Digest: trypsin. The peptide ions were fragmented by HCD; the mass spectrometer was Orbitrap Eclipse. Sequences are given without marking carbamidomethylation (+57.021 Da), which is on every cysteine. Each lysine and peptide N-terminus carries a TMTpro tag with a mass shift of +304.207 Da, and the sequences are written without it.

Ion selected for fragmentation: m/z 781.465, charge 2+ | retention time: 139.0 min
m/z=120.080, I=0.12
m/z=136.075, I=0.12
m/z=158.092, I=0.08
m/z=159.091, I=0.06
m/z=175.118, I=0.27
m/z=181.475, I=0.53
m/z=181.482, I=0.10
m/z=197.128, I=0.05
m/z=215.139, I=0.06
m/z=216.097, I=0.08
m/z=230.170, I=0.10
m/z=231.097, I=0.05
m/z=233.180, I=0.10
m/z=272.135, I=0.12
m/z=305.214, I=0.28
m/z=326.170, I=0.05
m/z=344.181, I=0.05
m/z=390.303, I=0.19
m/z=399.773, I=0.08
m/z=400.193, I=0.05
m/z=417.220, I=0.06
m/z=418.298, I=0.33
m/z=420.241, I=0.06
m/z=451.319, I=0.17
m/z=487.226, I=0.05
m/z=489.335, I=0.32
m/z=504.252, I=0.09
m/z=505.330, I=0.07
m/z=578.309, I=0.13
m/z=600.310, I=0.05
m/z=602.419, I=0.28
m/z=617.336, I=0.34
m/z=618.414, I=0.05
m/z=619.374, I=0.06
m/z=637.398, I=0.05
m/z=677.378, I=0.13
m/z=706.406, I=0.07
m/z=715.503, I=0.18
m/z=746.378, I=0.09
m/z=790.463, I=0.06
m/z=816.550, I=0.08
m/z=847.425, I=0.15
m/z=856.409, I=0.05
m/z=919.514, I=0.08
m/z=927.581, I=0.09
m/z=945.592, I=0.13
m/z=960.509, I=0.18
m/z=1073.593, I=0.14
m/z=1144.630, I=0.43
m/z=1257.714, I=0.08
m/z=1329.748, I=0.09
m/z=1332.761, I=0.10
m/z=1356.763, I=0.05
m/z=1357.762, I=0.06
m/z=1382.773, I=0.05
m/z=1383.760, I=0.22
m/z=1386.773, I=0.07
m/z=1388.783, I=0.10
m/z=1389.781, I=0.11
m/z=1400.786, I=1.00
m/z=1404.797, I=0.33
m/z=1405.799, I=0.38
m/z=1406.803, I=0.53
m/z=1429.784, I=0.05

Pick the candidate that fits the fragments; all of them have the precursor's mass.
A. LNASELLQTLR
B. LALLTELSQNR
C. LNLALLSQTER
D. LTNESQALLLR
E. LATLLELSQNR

B (LALLTELSQNR). For the b and y ions, the match counts are 3 for A, 15 for B, 3 for C, 3 for D and 11 for E.

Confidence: near certain
Assigned peaks: y1 = 175.12; y3 = 417.22; y4 = 504.25; y5 = 617.34; y6 = 746.38; y7 = 847.43; y8 = 960.51; y9 = 1073.59; y10 = 1144.63; b1 = 418.30; b2 = 489.34; b3 = 602.42; b4 = 715.50; b5 = 816.55; b6 = 945.59; y1-17 = 158.09; y2-17 = 272.14; y3-17 = 400.19; y4-17 = 487.23; y5-17 = 600.31; b6-18 = 927.58; a1 = 390.30; internal-LTE-18 = 326.17; internal-LTE = 344.18; cleaved tag = 305.21